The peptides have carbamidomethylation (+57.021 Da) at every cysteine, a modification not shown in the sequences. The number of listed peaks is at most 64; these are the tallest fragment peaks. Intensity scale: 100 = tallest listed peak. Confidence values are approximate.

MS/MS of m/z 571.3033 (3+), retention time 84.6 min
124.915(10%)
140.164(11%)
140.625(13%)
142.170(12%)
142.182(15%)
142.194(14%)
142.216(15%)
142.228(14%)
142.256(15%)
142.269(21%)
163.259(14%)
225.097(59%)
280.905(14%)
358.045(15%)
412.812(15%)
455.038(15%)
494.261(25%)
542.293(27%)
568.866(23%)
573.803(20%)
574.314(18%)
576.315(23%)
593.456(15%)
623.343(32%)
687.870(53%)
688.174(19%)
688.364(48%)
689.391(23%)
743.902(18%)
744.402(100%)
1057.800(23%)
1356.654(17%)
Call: SHLEVPLEENVNR(+10)R(+10)
Estimated confidence: probable
Modified residues: a heavy SILAC label on R13 and a heavy SILAC label on R14; Bonds covered: 5 of 13; Species: Homo sapiens; Order not fixed by the main ion series: P6-R14
Assignments:
124.915(10%) [?]
140.164(11%) [?]
140.625(13%) [?]
142.170(12%) [?]
142.182(15%) [?]
142.194(14%) [?]
142.216(15%) [?]
142.228(14%) [?]
142.256(15%) [?]
142.269(21%) [?]
163.259(14%) [?]
225.097(59%) [b2]
280.905(14%) [?]
358.045(15%) [?]
412.812(15%) [?]
455.038(15%) [?]
494.261(25%) [?]
542.293(27%) [y13(3+)]
568.866(23%) [?]
573.803(20%) [y9(2+)]
574.314(18%) [?]
576.315(23%) [?]
593.456(15%) [?]
623.343(32%) [y10(2+)]
687.870(53%) [y11(2+)]
688.174(19%) [?]
688.364(48%) [?]
689.391(23%) [?]
743.902(18%) [?]
744.402(100%) [y12(2+)]
1057.800(23%) [?]
1356.654(17%) [?]

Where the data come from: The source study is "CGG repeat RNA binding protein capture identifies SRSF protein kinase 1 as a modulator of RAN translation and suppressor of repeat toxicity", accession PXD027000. The sample was sourced from Homo sapiens. Triplex SILAC HEK293T, PP7-tagged RNA baits captured with PCP-3xFLAG on M2 FLAG beads; on-bead DTT reduction and trypsin digestion; 50 cm PepMap C18 nano-LC, 180 min gradient; Orbitrap Fusion. The sample: strain: HEK293T; material: cells; extract: FLAG pull-down of PP7-tagged RNA. Digestion was done with trypsin. MS2 spectra: HCD, acquired on Orbitrap Fusion.